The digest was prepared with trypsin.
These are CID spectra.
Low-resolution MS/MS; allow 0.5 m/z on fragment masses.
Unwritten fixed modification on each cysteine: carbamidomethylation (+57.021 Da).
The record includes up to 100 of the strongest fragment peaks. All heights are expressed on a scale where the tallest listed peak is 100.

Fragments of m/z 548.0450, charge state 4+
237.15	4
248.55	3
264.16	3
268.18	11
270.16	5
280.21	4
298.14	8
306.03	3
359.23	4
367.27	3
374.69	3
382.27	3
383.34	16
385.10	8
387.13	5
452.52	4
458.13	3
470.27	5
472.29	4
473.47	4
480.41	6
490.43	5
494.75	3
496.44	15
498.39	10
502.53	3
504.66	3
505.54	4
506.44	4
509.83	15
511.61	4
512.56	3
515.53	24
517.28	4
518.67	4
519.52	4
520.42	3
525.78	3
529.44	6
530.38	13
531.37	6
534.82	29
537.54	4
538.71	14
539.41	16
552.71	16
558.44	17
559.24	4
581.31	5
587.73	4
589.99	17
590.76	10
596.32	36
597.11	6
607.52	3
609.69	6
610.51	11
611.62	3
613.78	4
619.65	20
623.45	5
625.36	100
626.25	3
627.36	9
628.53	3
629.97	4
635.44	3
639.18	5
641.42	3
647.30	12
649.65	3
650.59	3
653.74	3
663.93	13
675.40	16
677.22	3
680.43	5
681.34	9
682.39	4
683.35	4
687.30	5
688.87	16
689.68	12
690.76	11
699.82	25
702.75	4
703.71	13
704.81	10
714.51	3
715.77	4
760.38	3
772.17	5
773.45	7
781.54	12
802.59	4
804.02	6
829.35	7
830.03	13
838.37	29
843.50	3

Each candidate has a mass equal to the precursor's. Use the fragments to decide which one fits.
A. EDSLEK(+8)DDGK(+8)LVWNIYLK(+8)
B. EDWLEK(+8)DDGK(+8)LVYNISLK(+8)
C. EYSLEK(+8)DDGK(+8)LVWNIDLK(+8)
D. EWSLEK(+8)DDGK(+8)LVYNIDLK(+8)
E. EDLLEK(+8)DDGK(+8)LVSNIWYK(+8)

D, i.e. EWSLEK(+8)DDGK(+8)LVYNIDLK(+8).

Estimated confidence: 99%
Explained peaks: y16^3 625.36, y15^3 596.32, b9^2 534.82, y10^2 589.99, y3 383.34, y4 496.44, b6 781.54, y2 268.18, y5 610.51, b4-H2O 498.39, b5-H2O 627.36, b2-H2O 298.14, b5-H2O 13C 628.53, y5 13C 611.62